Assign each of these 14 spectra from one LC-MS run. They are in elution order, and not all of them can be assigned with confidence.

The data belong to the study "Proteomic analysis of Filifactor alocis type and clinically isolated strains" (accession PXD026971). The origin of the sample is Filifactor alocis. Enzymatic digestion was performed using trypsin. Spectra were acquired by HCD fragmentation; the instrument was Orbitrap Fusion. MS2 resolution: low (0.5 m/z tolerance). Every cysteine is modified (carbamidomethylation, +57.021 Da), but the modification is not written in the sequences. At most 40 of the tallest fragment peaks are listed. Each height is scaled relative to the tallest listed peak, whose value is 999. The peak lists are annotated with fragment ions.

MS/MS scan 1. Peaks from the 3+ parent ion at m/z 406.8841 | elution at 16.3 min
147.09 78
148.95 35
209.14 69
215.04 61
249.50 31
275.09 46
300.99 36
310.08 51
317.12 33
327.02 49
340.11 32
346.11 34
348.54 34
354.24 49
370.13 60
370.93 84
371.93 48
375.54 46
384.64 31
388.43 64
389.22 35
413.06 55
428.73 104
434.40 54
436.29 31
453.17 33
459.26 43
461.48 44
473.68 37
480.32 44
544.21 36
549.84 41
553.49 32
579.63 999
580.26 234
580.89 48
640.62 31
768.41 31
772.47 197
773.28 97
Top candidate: no confident match

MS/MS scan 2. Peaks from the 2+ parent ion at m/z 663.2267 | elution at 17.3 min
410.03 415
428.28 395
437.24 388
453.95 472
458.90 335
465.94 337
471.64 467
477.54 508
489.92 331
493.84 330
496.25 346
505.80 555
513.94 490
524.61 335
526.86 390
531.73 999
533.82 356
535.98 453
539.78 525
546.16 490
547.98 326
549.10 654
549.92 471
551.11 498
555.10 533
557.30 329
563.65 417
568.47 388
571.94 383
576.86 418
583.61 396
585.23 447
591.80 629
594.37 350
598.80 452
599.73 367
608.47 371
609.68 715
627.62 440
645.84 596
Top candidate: unidentified

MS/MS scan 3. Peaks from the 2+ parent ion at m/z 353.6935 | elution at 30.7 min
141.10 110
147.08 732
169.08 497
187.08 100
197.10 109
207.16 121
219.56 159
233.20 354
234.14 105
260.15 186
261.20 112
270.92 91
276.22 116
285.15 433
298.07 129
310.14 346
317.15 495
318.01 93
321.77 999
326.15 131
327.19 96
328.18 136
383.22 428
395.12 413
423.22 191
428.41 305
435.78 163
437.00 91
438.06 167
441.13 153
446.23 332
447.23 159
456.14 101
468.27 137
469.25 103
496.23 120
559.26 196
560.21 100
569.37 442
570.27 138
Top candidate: no confident match

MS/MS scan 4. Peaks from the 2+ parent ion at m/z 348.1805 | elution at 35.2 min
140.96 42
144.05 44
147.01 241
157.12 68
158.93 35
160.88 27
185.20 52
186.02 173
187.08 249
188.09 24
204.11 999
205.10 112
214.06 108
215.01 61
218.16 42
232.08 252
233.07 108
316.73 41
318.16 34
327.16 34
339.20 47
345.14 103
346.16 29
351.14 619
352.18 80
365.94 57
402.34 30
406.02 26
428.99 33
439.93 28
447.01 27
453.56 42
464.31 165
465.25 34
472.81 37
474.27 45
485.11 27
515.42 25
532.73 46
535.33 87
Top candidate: not identified

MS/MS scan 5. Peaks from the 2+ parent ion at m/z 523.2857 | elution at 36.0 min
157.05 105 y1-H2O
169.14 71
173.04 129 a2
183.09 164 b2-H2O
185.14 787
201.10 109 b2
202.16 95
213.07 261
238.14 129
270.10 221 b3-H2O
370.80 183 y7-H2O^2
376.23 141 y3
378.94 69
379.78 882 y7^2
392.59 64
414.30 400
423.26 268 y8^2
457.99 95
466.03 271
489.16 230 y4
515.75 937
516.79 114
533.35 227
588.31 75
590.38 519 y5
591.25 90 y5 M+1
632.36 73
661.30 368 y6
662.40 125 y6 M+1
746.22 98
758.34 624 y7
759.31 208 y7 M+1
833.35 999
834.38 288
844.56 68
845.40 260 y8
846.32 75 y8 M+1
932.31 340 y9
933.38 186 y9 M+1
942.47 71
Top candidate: LSSPATLNSR (confidence 99%)
PTMs: none
Precursor error: +0.5 ppm
Share of listed intensity explained: 50%
Protein's organism: Sus scrofa

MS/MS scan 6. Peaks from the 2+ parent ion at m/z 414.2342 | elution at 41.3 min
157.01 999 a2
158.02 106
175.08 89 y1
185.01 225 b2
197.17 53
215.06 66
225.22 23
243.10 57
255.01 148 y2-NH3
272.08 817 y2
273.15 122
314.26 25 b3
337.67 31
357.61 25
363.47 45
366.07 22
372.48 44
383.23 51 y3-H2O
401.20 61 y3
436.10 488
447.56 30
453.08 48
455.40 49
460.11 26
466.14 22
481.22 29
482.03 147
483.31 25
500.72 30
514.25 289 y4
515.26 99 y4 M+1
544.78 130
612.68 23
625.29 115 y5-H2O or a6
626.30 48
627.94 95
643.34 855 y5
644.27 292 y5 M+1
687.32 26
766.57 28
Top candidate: AIELEPR (confidence 90%)
PTMs: none
Precursor error: -1.2 ppm
Share of listed intensity explained: 69%
Protein's organism: Filifactor alocis

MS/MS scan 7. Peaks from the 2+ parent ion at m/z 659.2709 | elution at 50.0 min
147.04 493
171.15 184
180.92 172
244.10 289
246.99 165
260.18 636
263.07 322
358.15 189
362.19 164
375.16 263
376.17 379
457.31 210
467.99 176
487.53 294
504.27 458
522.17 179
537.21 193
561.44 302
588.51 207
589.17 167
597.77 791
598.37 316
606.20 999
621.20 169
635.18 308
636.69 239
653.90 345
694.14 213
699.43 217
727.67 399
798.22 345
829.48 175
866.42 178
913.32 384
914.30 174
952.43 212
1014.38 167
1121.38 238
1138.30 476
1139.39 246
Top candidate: no peptide assigned

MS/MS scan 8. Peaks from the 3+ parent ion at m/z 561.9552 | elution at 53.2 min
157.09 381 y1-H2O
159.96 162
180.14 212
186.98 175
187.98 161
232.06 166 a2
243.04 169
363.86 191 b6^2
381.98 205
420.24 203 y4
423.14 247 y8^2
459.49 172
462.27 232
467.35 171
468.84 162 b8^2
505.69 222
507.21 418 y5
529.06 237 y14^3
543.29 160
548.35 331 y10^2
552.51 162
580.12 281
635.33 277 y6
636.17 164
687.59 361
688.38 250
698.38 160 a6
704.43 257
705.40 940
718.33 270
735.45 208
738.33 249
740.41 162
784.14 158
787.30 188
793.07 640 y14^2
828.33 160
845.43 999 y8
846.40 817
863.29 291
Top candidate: VCESLHLPIQSGSTR (confidence 99%)
PTMs: only the fixed ones
Precursor error: +1.6 ppm
Share of listed intensity explained: 39%
Protein's organism: Filifactor alocis

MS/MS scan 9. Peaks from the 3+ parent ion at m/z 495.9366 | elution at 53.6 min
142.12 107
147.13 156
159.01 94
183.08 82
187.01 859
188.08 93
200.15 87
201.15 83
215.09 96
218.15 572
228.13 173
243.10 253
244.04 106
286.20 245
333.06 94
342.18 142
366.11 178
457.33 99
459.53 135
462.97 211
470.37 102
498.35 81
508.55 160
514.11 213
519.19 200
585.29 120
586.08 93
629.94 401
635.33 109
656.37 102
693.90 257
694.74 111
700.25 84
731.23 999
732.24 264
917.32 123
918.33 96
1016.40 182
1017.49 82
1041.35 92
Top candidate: not identified

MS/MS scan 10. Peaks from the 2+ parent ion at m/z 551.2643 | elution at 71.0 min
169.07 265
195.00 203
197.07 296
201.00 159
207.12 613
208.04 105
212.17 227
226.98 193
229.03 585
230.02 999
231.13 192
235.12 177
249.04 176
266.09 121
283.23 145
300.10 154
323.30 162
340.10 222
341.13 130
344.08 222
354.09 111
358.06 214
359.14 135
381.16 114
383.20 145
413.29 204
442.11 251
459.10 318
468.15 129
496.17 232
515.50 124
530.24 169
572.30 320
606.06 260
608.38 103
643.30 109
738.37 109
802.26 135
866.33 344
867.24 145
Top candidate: not identified

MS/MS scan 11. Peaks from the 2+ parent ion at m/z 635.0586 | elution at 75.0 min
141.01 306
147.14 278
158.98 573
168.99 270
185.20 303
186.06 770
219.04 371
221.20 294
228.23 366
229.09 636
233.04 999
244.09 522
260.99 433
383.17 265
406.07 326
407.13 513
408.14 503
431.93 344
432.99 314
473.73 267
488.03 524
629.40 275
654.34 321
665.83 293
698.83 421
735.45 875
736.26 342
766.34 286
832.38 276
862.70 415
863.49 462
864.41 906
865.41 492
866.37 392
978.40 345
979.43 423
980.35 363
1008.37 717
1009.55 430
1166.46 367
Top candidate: no confident match

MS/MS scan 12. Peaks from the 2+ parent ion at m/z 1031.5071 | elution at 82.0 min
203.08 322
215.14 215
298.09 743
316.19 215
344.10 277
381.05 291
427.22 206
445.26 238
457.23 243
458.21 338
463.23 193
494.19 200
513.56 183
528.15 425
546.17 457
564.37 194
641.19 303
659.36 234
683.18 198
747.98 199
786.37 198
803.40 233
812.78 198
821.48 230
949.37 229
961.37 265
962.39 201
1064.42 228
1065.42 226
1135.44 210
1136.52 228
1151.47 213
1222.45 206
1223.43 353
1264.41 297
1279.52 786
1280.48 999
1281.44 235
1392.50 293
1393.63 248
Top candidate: unassigned

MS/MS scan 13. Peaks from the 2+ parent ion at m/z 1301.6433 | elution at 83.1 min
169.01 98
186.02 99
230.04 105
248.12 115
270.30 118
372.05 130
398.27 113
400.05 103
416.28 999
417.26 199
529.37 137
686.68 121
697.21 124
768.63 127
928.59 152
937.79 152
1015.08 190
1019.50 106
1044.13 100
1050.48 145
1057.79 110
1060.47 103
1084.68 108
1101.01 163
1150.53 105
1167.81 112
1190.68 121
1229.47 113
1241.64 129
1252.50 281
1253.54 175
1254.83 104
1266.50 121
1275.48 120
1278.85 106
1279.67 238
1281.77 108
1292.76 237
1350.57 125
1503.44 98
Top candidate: no reliable match

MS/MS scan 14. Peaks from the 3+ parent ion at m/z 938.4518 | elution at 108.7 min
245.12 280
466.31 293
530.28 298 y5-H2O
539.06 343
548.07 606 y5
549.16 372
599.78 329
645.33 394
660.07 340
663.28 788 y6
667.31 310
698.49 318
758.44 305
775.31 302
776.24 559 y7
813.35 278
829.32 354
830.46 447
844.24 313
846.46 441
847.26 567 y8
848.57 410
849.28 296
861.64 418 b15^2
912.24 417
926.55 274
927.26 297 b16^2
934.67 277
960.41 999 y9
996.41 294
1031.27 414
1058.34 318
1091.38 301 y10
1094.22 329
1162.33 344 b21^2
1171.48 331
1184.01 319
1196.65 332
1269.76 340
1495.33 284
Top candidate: LEGWSVFDQVGIDEFMIALDGTENK (confidence 90%)
PTMs: none
Precursor error: +2.5 ppm
Share of listed intensity explained: 34%
Protein's organism: Filifactor alocis